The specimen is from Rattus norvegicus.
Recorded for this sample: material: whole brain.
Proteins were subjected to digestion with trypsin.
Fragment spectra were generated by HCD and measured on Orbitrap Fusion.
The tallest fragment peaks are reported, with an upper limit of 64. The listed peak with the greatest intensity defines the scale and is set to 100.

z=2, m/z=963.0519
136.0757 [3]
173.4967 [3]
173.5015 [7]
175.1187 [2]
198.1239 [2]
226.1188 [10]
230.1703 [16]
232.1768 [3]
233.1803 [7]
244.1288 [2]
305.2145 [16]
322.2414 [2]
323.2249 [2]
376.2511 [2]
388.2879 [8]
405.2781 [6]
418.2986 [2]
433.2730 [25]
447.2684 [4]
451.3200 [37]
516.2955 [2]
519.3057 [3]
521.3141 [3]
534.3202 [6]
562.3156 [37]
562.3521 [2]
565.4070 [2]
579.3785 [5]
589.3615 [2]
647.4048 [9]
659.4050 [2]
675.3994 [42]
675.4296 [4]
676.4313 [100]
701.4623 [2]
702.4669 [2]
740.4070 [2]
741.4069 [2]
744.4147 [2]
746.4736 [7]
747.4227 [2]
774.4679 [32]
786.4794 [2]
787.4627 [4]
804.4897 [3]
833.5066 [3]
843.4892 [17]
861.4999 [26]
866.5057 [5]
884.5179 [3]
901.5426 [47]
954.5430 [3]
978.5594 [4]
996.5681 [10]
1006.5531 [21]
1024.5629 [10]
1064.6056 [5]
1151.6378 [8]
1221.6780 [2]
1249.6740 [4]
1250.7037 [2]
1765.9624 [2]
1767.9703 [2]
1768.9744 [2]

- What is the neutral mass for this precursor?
  The expression (m/z − 1.00728) × 2 evaluates to 1924.089 Da.

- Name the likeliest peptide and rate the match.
  1. [+304.2071]-QELVSYPQPQK[+304.2071] [0.99]

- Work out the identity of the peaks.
    136.0757 Imm-Y
  198.1239 int. PQ-CO
  226.1188 int. PQ
  305.2145 whole tag
  405.2781 a1
  433.2730 b1
  451.3200 y1
  534.3202 a2
  562.3156 b2
  562.3521 y2-NH3
  579.3785 y2
  647.4048 a3
  659.4050 y3-NH3
  675.3994 b3
  676.4313 y3
  746.4736 a4
  774.4679 b4
  786.4794 y4-H2O
  787.4627 y4-NH3
  804.4897 y4
  833.5066 a5
  843.4892 b5-H2O
  861.4999 b5
  884.5179 y5-NH3
  901.5426 y5
  954.5430 parent-NH3++
  996.5681 a6
  1006.5531 b6-H2O
  1024.5629 b6
  1064.6056 y6
  1151.6378 y7
  1221.6780 a8
  1249.6740 b8
  1250.7037 y8

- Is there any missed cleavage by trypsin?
  Missed sites: 0.

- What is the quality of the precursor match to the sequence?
  The mass error is -1.2 ppm, as the calculated m/z is 963.0530.

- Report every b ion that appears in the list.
  b1, b2, b3, b4, b5, b6 and b8.

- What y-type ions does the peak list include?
  y1, y2, y3, y4, y5, y6, y7 and y8.